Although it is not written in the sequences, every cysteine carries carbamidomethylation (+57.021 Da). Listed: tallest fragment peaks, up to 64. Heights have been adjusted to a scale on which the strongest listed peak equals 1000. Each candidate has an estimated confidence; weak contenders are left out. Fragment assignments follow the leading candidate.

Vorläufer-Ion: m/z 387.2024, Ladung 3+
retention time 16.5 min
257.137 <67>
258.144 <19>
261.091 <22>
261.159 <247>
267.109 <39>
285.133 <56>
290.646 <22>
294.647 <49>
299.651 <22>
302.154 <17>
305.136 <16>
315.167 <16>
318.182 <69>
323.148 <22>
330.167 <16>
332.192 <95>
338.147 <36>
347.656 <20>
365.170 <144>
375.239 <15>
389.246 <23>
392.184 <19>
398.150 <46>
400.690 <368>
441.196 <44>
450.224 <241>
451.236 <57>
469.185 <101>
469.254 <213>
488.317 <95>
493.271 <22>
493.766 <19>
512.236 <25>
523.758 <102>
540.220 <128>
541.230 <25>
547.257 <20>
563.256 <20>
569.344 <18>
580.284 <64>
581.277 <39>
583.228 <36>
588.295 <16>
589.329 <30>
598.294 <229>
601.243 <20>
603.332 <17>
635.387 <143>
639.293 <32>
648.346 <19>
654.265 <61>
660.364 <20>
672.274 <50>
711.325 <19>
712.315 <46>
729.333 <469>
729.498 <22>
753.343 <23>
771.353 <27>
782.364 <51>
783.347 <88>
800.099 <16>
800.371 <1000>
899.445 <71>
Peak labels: 332.192 (y3), 469.254 (y4), 598.294 (y5), 299.651 (y5 2+), 729.333 (y6), 365.170 (y6 2+), 800.371 (y7), 400.690 (y7 2+), 523.758 (y9 2+), 261.159 (b2), 899.445 (b8), 450.224 (b8 2+), 315.167 (y3-NH3), 580.284 (y5-H2O), 290.646 (y5-H2O 2+), 711.325 (y6-H2O), 712.315 (y6-NH3), 782.364 (y7-H2O), 783.347 (y7-NH3), 261.091 (int(ME)), 267.109 (int(EH)), 302.154 (int(VAM)), 318.182 (int(FVA)), 323.148 (int(HAN)), 338.147 (int(EHA)), 398.150 (int(MEH)), 469.185 (int(AMEH))
Possible identities: {"IFVAMEHANK": "high, 99%"}
Theoretical neutral mass: 1158.5856 Da | Matched intensity: 74% | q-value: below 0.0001 | Protein match: 3-oxoacid CoA-transferase family, subunit B (MXAN_3789, Q1D5V2) | Organism: Myxococcus xanthus | Measured neutral mass: 1158.585 Da | Residues whose order the peaks leave open: N9-K10

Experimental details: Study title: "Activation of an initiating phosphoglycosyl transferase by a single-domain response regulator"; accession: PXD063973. Organism of origin: Myxococcus xanthus DK 1622. Recorded for this sample: strain: DK1622 background; material: cells. Digest: trypsin. Acquisition details: instrument Orbitrap Exploris 480, fragmentation HCD.